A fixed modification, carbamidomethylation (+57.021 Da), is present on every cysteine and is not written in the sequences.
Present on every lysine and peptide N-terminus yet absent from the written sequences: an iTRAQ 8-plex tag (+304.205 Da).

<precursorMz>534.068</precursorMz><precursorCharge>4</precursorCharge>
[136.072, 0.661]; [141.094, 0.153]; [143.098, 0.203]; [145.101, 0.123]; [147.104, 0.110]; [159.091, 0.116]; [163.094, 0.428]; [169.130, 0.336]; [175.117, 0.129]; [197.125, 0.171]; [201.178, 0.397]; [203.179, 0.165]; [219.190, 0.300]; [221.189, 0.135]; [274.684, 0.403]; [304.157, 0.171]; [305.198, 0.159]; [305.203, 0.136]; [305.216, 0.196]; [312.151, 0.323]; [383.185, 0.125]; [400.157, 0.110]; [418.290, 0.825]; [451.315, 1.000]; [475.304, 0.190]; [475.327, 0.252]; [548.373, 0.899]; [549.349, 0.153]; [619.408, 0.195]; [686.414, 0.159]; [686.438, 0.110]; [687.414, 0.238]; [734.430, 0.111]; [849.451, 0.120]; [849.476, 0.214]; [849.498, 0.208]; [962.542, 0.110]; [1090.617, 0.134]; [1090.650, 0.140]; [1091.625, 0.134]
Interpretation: LGPNYLQIPVN[Deamidated]APK
Match probability: 70%
Other possibilities: LGPNYLQLPVN[Deamidated]APK (confidence 30%)
Leucine and isoleucine cannot be told apart here.
Peak annotations for the first candidate: 451.315 [y1], 548.373 [y2], 418.290 [b1], 274.684 [y2++], 475.327 [b2], 849.476 [b5], 619.408 [y3], 686.414 [b4], 1091.625 [b7 M+1], 1090.617 [b7], 734.430 [y4], 962.542 [b6]

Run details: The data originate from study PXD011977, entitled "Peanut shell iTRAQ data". The specimen is from Arachis hypogaea. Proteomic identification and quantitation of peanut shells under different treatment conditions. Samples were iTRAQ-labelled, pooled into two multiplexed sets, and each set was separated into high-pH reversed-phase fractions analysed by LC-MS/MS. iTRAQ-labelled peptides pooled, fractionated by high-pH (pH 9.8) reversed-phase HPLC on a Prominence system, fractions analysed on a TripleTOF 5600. Recorded for this sample: run type: fraction series; material: shell; extract: high-pH reversed-phase peptide fraction; itraq channels: mixed treatment conditions. Cleaved with trypsin. Mass spectrometer: TripleTOF 5600.